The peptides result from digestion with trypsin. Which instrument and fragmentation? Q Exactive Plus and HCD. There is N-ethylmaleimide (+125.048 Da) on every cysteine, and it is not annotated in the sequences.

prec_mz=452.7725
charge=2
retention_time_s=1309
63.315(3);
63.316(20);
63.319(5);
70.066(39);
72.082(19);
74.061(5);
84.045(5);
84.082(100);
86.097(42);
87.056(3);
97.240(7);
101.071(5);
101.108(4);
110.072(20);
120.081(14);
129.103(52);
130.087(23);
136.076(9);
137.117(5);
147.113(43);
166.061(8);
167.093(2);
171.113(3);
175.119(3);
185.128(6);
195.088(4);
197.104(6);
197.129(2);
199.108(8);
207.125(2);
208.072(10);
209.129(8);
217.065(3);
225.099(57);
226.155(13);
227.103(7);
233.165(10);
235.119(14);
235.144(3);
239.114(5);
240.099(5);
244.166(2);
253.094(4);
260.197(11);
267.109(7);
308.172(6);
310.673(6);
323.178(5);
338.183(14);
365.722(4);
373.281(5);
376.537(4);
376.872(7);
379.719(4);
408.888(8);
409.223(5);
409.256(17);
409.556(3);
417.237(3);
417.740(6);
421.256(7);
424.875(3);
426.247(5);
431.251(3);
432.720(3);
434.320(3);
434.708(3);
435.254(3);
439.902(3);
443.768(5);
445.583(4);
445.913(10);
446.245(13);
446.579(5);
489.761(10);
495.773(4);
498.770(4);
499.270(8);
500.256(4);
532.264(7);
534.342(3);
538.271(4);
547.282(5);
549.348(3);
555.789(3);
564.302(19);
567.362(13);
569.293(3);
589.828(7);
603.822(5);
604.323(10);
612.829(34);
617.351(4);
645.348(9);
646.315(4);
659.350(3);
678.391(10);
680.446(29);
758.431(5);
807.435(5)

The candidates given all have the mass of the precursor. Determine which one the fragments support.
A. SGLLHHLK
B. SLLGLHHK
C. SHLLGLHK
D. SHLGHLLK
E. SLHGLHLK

D = SHLGHLLK. How many b and y ions does each candidate match? 7 for A, 4 for B, 8 for C, 13 for D and 9 for E.

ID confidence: 0.99
Identified fragments: 147.113: y1 | 260.197: y2 | 373.281: y3 | 567.362: y5 | 680.446: y6 | 409.256: y7^2 | 225.099: b2 | 338.183: b3 | 532.264: b5 | 645.348: b6 | 323.178: b6^2 | 758.431: b7 | 379.719: b7^2 | 129.103: y1-H2O | 130.087: y1-NH3 | 197.104: a2 | 617.351: a6 | 443.768: precursor-H2O^2 | 308.172: int(HLG) | 421.256: int(LGHL) | 84.082: imm(K-NH3) | 86.097: imm(L/I) | 101.108: imm(K) | 110.072: imm(H)